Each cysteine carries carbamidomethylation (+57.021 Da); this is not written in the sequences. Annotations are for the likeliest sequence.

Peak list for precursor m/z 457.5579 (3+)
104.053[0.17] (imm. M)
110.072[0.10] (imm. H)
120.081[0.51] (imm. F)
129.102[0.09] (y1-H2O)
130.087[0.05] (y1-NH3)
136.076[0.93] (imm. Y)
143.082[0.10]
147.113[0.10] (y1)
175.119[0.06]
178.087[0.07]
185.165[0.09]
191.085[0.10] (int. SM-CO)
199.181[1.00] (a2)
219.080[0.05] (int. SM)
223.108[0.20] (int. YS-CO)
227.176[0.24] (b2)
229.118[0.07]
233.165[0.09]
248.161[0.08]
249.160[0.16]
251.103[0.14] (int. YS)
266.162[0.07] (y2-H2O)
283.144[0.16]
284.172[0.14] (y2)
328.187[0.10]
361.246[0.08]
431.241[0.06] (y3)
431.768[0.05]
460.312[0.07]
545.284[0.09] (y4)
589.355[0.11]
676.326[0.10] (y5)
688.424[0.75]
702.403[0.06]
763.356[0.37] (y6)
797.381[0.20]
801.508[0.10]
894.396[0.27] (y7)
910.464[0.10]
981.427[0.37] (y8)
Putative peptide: LLYSMSMNFHK
Probability: 0.99
Elemental formula: C62H95N15O16S2
Monoisotopic mass: 1369.6523 Da
Error: -0.3 ppm
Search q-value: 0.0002
Precursor neutral mass: 1369.652 Da

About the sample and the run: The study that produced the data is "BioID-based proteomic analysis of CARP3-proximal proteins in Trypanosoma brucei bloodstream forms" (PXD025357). The sample was taken from Trypanosoma brucei. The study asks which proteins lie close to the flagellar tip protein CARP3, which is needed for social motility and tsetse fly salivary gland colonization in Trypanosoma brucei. Experimental condition: material: cells; time: bloodstream form. Proteolysis was carried out with trypsin. Run on Q Exactive. These are deconvoluted peaks, so an ion of higher charge, the precursor included, can appear at its 1+ m/z.